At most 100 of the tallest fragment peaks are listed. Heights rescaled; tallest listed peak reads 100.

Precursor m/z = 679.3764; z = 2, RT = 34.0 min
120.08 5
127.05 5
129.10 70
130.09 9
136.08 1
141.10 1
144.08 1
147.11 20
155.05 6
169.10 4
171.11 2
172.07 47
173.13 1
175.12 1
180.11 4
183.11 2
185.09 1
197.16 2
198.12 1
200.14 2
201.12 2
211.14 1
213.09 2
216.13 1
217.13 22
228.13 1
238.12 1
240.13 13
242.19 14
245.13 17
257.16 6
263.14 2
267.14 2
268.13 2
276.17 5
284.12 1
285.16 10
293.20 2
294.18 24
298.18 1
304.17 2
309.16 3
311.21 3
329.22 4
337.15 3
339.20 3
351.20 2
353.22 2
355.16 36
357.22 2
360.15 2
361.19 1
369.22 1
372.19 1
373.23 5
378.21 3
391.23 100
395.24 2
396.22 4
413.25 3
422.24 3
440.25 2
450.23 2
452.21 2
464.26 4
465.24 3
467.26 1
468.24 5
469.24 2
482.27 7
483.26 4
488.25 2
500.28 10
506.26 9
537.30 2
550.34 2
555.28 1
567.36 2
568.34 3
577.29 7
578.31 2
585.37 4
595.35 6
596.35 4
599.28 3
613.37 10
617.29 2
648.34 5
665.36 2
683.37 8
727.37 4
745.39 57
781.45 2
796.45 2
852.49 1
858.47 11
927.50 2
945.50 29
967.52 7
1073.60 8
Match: GNLKSLPAADPFK
Confidence: high, 99%
Could also be: none
PTMs: none | Molecular formula: C62H100N16O18 | Calculated mass: 1356.7402 Da | Mass error: -1.4 ppm | Intensity explained: 87% | Bond coverage: 11 of 12
Annotation:
m/z 120.08: immonium F
m/z 129.10: y1-H2O
m/z 130.09: y1-NH3
m/z 141.10: internal-PA-CO
m/z 144.08: a2
m/z 147.11: y1
m/z 155.05: b2-NH3
m/z 169.10: internal-PA
m/z 172.07: b2
m/z 173.13: internal-SL-CO
m/z 183.11: internal-SL-H2O
m/z 185.09: internal-DP-CO
m/z 198.12: internal-KS-H2O
m/z 200.14: internal-NL-CO
m/z 201.12: internal-SL
m/z 211.14: internal-LP
m/z 213.09: internal-DP
m/z 216.13: internal-KS
m/z 217.13: internal-PF-CO
m/z 228.13: internal-NL
m/z 240.13: internal-PAA
m/z 242.19: internal-LK
m/z 245.13: internal-PF
m/z 257.16: a3
m/z 267.14: b3-H2O
m/z 268.13: b3-NH3
m/z 276.17: y2-H2O
m/z 284.12: internal-ADP
m/z 285.16: b3
m/z 294.18: y2
m/z 298.18: internal-SLP
m/z 311.21: internal-LKS-H2O
m/z 329.22: internal-LKS
m/z 353.22: internal-LPAA
m/z 355.16: internal-PAAD
m/z 360.15: internal-DPF
m/z 369.22: internal-SLPA
m/z 373.23: y3-H2O
m/z 391.23: y3
m/z 395.24: b4-H2O
m/z 396.22: b4-NH3
m/z 413.25: b4
m/z 452.21: internal-PAADP
m/z 482.27: b5-H2O
m/z 483.26: b5-NH3
m/z 488.25: y4-H2O
m/z 500.28: b5
m/z 506.26: y4
m/z 537.30: y10^2
m/z 577.29: y5
m/z 585.37: a6
m/z 595.35: b6-H2O
m/z 613.37: b6
m/z 648.34: y6
m/z 727.37: y7-H2O
m/z 745.39: y7
m/z 852.49: b9
m/z 858.47: y8
m/z 927.50: y9-H2O
m/z 945.50: y9
m/z 967.52: b10
m/z 1073.60: y10

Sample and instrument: Conditions of this sample: run type: standard. Fragmentation mode: HCD. Origin: chemical peptide synthesis.